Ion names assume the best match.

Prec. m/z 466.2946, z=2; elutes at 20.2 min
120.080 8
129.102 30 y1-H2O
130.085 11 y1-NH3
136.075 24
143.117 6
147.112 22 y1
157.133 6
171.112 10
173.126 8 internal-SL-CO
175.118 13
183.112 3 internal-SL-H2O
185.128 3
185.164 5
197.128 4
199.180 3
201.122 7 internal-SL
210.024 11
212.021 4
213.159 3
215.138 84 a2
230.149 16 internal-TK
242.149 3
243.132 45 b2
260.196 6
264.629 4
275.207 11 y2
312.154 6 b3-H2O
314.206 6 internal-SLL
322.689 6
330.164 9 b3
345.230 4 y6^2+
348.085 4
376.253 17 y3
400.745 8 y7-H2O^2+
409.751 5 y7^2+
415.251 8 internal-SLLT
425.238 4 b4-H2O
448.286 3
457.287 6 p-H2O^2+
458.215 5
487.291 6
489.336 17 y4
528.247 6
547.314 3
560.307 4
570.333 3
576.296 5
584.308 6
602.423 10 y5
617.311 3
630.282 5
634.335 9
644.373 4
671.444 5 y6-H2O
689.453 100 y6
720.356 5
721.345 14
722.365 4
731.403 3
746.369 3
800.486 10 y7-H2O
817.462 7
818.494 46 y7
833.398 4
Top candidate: LESLLTKK, probability 90%; alternatively LESLITKK, probability 10%
These differ only by I and L, which have the same mass.
Calculated mass: 930.5750 Da
Mass error: -0.4 ppm
Explained intensity: 69%
Backbone bonds with an ion: 7 of 7
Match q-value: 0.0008
Neutral mass: 930.575 Da

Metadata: Sample from Caenorhabditis elegans. Sample conditions: material: embryos; treatment: heat stress (26 °C); extract: GFP-Trap immunoprecipitation. enzyme=trypsin. Instrument: Orbitrap Exploris 480; fragmentation: HCD.